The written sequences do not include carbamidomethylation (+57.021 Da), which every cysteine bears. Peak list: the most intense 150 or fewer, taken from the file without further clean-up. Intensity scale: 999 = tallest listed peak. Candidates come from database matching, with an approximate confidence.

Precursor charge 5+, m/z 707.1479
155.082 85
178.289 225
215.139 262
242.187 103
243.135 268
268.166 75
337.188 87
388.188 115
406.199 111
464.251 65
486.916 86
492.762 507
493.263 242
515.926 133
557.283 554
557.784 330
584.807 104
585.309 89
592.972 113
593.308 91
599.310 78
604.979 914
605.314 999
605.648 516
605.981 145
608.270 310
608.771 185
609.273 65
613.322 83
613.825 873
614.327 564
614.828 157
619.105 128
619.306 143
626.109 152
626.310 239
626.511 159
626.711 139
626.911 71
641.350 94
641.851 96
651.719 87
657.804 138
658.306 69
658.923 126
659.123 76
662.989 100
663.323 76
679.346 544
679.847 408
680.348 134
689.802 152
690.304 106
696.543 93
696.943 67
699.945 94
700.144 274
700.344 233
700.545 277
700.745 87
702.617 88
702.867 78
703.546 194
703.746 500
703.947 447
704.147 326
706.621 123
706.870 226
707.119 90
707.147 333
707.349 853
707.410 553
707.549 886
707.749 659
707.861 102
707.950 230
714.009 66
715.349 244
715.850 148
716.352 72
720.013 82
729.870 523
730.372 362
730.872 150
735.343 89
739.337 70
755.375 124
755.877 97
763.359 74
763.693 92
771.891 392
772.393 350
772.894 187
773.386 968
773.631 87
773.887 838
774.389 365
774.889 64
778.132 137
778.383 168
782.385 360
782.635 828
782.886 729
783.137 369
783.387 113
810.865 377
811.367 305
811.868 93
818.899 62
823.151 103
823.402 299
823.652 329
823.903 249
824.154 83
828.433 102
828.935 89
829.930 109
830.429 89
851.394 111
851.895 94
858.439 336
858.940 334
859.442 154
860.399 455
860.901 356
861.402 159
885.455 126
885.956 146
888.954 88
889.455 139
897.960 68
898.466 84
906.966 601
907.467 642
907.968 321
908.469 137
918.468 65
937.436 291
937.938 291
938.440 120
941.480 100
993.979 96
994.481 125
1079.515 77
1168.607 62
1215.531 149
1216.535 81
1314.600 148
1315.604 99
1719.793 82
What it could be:
1) EIYPNGTETHTYVDVPGLSTMLEGASRPGHFR 0.90
Calculated mass: 3530.6889 Da
Share of listed intensity explained: 63%
Protein match: Pantothenate synthetase (panC, Q8X930)
Location: 97-128
Taxon: Escherichia coli
Peaks accounted for: int(PG) 155.082, a2 215.139, b2 243.135, int(PGL) 268.166, b3-H2O 388.188, b3 406.199, y8 2+ 464.251, y13 3+ 486.916, y9 2+ 492.762, y9 2+ 13C 493.263, y14 3+ 515.926, y10 2+ 557.283, y10 2+ 13C 557.784, y17 3+ 604.979, y17 3+ 13C 605.314, y17 3+ 13C2 605.648, y17 3+ 13C3 605.981, y5 613.322, y11 2+ 613.825, y11 2+ 13C 614.327, y11 2+ 13C2 614.828, y29 5+ 626.109, y29 5+ 13C 626.310, y29 5+ 13C2 626.511, y29 5+ 13C3 626.711, y12 2+ 679.346, y12 2+ 13C 679.847, y12 2+ 13C2 680.348, p-H2O 5+ 703.546, p-NH3 5+ 703.746, p-NH3 5+ 13C 703.947, p-NH3 5+ 13C2 704.147, p 5+ 707.147, p 5+ 13C 707.349, p 5+ 13C2 707.549, p 5+ 13C3 707.749, y13 2+ 729.870, y13 2+ 13C 730.372, y13 2+ 13C2 730.872, y14 2+ 773.386, y14 2+ 13C 773.887, y14 2+ 13C2 774.389, y14 2+ 13C3 774.889, b14 2+ 810.865, b14 2+ 13C 811.367, b14 2+ 13C2 811.868, y15 2+ 829.930, y15 2+ 13C 830.429, b15-H2O 2+ 851.394, b15-H2O 2+ 13C 851.895, y16 2+ 858.439, y16 2+ 13C 858.940, y16 2+ 13C2 859.442, b15 2+ 860.399, b15 2+ 13C 860.901, b15 2+ 13C2 861.402, y17-H2O 2+ 897.960, y17-H2O 2+ 13C 898.466, y17 2+ 906.966, y17 2+ 13C 907.467, y17 2+ 13C2 907.968, y17 2+ 13C3 908.469, b17 2+ 937.436, b17 2+ 13C 937.938, b17 2+ 13C2 938.440, b18 2+ 993.979, b18 2+ 13C 994.481, b20-NH3 2+ 1079.515, b15 1719.793

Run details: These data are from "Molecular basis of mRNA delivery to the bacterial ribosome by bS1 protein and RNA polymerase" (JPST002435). organism=Escherichia coli. Experimental condition: fraction: peptide SEC fraction 6. Digestion was done with trypsin. Run on Orbitrap Fusion Lumos, fragmented with HCD.